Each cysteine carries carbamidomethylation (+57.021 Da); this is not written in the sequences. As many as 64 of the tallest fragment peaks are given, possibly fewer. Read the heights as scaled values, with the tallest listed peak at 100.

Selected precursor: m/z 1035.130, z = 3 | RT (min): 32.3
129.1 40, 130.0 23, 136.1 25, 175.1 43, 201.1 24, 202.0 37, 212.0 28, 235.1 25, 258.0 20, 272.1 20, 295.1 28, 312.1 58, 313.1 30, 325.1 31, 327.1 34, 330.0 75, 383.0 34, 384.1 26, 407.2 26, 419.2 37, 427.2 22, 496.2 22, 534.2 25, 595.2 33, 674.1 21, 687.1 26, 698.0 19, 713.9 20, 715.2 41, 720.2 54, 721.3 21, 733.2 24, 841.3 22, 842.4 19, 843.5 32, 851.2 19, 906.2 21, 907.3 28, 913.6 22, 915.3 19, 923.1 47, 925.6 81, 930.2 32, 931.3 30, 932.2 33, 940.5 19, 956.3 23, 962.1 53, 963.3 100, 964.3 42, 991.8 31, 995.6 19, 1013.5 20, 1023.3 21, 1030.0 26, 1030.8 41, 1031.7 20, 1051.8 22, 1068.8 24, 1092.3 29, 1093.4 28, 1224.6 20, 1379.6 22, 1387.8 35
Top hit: NSQPNDGSEDSKPVQAEDLEGWWDMLR
Est. probability: 99%
Calculated monoisotopic mass: 3102.3625 Da; Backbone bonds with an ion: 13 of 26; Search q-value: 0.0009; Taxon: Drosophila melanogaster; Neutral mass: 3102.368 Da
Interpreted peaks:
175.1 → y1
202.0 → b2
312.1 → b3-H2O
330.0 → b3
419.2 → y3
427.2 → b4
534.2 → y4
720.2 → y5
721.3 → y5 isotope
906.2 → y6
923.1 → y15 2+
925.6 → y24 3+
963.3 → y7
964.3 → y7 isotope
1030.8 → y17 2+
1092.3 → y8
1224.6 → y21 2+
1387.8 → y24 2+

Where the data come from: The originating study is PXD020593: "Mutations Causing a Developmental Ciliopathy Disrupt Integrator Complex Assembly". Species in the dataset: Drosophila melanogaster and Homo sapiens. Digestion was done with trypsin. MS instrument: Orbitrap Fusion. The fragment scans are low resolution (about ±0.5 m/z).